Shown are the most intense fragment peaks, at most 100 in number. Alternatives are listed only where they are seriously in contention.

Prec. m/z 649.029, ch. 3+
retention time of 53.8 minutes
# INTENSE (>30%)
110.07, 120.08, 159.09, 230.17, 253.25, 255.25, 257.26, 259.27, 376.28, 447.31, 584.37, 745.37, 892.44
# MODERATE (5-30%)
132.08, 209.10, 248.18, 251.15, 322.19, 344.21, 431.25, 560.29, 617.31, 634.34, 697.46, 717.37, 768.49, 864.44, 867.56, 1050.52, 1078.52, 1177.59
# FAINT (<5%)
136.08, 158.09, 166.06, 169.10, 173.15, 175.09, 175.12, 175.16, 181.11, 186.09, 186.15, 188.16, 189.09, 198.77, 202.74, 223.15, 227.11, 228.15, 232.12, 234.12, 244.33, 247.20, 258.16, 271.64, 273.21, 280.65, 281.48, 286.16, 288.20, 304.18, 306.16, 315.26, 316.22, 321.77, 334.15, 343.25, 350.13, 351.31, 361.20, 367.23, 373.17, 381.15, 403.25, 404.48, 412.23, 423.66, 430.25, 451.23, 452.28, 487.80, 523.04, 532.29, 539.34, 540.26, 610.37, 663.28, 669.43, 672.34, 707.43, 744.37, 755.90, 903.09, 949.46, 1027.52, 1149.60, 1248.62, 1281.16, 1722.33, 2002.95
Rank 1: (tmt)-NSEGQFWVALHAK(tmt)
ID confidence: 0.99
Elemental formula: C84[13C]8H139N21[15N]2O23 | Calculated monoisotopic mass: 1944.0623 Da | Bonds covered: 12 of 12 | Protein: Protein STRICTOSIDINE SYNTHASE-LIKE 10 (KIW84_032596, A0A9D4XUP5) | Location: 291-303 | Protein's organism: Pisum sativum
Marked peaks: 110.07 = imm(H), 120.08 = imm(F), 158.09 = GQ-CO internal, 159.09 = imm(W), 181.11 = HA-CO internal, 186.09 = GQ internal, 209.10 = HA internal, 223.15 = LH-CO internal, 230.17 = tag ion, 251.15 = LH internal, 258.16 = WV-CO internal, 286.16 = WV internal, 306.16 = FW-CO internal, 316.22 = a1, 322.19 = ALH internal, 334.15 = FW internal, 344.21 = b1, 376.28 = y1, 403.25 = a2, 431.25 = b2, 447.31 = y2, 532.29 = a3, 560.29 = b3, 584.37 = y3, 617.31 = b4, 697.46 = y4, 717.37 = a5, 745.37 = b5, 768.49 = y5, 864.44 = a6, 867.56 = y6, 892.44 = b6, 1050.52 = a7, 1078.52 = b7, 1177.59 = b8, 1248.62 = b9

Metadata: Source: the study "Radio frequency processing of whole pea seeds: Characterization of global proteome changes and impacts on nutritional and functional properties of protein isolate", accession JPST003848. Species sampled: Lathyrus oleraceus subsp. oleraceus. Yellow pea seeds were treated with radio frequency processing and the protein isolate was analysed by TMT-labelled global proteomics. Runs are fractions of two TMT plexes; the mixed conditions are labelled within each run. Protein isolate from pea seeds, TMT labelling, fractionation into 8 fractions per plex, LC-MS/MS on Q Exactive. Sample details: material: seed protein isolate. The sample was digested using trypsin. Source instrument: Q Exactive.